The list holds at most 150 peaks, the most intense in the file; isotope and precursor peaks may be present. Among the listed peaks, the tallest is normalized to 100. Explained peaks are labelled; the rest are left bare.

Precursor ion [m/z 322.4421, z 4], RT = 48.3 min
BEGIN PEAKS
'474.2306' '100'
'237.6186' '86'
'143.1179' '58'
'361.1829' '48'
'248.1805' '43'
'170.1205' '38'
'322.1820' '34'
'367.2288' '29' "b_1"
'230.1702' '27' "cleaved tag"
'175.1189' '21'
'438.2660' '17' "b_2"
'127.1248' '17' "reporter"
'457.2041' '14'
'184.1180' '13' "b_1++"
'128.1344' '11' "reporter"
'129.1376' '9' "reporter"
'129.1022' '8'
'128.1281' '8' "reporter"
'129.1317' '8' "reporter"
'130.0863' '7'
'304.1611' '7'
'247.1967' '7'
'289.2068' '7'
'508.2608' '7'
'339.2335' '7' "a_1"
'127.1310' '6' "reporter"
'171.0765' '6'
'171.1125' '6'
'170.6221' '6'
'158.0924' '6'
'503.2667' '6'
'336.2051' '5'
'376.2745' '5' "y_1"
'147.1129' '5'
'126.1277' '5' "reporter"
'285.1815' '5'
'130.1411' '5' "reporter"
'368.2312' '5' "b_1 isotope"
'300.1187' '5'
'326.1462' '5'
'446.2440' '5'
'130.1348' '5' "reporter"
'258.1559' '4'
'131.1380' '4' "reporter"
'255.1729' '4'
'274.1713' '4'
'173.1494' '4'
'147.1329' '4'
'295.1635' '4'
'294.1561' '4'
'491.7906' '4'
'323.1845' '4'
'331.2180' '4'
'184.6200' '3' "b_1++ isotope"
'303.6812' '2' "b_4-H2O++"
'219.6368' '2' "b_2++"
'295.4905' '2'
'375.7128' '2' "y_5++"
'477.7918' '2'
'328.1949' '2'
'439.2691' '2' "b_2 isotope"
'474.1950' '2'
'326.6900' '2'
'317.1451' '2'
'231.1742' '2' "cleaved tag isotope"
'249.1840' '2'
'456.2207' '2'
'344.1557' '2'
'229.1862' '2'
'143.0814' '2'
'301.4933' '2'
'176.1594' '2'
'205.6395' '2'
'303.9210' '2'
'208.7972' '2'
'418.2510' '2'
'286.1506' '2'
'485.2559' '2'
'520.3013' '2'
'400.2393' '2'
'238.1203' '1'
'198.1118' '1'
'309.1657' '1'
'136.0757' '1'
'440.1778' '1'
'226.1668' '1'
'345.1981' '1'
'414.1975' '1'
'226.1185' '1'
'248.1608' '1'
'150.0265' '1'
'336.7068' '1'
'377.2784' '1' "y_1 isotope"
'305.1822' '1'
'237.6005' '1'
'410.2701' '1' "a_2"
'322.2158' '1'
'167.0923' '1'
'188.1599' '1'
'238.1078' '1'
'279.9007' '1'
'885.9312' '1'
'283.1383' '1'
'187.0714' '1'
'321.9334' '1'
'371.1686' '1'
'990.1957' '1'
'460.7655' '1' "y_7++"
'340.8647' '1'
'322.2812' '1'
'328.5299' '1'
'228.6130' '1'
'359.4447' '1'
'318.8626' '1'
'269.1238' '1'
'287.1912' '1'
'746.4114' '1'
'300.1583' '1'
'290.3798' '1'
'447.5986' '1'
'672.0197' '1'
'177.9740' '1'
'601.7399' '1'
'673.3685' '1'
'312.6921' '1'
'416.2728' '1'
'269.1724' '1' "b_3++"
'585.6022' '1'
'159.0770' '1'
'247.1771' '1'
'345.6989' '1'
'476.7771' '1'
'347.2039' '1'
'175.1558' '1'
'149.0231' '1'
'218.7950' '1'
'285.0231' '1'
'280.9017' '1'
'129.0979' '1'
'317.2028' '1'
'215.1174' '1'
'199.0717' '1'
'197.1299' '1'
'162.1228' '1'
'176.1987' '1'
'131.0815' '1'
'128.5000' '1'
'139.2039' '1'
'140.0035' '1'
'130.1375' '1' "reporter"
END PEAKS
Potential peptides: {"[TMT6plex]-HAVSEGTK[TMT6plex]": 0.85}
Mass error: -0.2 ppm
Order not fixed by the main ion series: S4-T7

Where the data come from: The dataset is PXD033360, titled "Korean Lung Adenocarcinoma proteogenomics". The sample under study is from Homo sapiens. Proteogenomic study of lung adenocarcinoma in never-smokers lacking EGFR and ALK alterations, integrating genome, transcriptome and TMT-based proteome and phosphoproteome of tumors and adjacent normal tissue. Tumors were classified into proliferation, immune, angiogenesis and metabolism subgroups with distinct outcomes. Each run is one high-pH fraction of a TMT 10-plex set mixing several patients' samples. Sample conditions: material: lung tissue; clinical group: never-smoker lung adenocarcinoma without EGFR or ALK alteration; extract: tryptic peptides, high-pH reversed-phase fraction, global proteome; fraction: 3. Protease used: trypsin. The instrument was Q Exactive, and the fragmentation method was HCD.